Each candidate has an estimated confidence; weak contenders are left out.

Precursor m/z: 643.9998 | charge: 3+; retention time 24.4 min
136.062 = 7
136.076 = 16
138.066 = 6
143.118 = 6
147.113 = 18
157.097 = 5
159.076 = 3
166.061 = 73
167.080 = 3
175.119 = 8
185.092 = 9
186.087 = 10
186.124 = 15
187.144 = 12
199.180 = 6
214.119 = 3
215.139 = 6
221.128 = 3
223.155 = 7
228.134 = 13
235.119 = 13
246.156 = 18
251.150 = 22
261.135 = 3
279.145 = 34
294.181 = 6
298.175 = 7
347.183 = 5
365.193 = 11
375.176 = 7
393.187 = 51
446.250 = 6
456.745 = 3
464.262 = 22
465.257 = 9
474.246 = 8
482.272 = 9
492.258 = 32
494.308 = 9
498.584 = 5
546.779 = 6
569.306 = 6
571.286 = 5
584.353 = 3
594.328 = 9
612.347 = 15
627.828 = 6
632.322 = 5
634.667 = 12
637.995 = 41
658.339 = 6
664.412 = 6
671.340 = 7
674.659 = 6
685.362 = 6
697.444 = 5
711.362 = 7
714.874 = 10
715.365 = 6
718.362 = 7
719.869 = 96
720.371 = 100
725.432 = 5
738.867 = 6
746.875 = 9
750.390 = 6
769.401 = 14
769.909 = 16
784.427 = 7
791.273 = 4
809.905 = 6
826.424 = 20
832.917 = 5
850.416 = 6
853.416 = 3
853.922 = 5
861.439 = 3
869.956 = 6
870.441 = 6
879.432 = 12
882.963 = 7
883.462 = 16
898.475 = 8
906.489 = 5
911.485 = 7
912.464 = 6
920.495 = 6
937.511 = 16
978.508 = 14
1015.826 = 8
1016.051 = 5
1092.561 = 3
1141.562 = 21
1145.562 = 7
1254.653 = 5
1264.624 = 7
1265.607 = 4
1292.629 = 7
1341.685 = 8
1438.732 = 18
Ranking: {"[Formyl]-HLNVPSIYVEREGGGFK": 0.90}
Elemental formula: C87H132N24O26 | Monoisotopic mass: 1928.9745 Da | Error: +1.6 ppm | Bonds covered: 12 of 16 | Source protein: Orotate phosphoribosyltransferase (pyrE, B8H621) | Position in protein: 83-99 | Taxon: Caulobacter vibrioides | Observed mass: 1928.978 Da
Assigned peaks: 147.113 is y1, 294.181 is y2, 750.390 is y7, 879.432 is y8, 978.508 is y9, 1141.562 is y10, 571.286 is y10++, 1254.653 is y11, 627.828 is y11++, 1341.685 is y12, 671.340 is y12++, 1438.732 is y13, 719.869 is y13++, 769.401 is y14++, 826.424 is y15++, 882.963 is y16++, 166.061 is b1, 279.145 is b2, 393.187 is b3, 492.258 is b4, 711.362 is y13-NH3++, 261.135 is b2-H2O, 375.176 is b3-H2O, 474.246 is b4-H2O, 809.905 is b15-H2O++, 138.066 is a1, 251.150 is a2, 365.193 is a3, 464.262 is a4, 637.995 is parent-H2O+++, 157.097 is internal PS-CO, 167.080 is internal PS-H2O, 185.092 is internal PS, 186.124 is internal NV-CO, 214.119 is internal NV, 228.134 is internal LN, 298.175 is internal PSI, 136.076 is Imm-Y, 720.371 is y13++ isotope, 769.909 is y14++ isotope

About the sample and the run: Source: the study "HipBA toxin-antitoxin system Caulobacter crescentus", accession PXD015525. Taxon: Caulobacter vibrioides NA1000. The sample: strain: NA1000; material: cells; genotype: wild type; time: exponential phase; medium: PYE; extract: SCX fraction, IMAC phosphopeptide enrichment. Digestion protease: trypsin. Note that the data were acquired on Q Exactive with HCD fragmentation.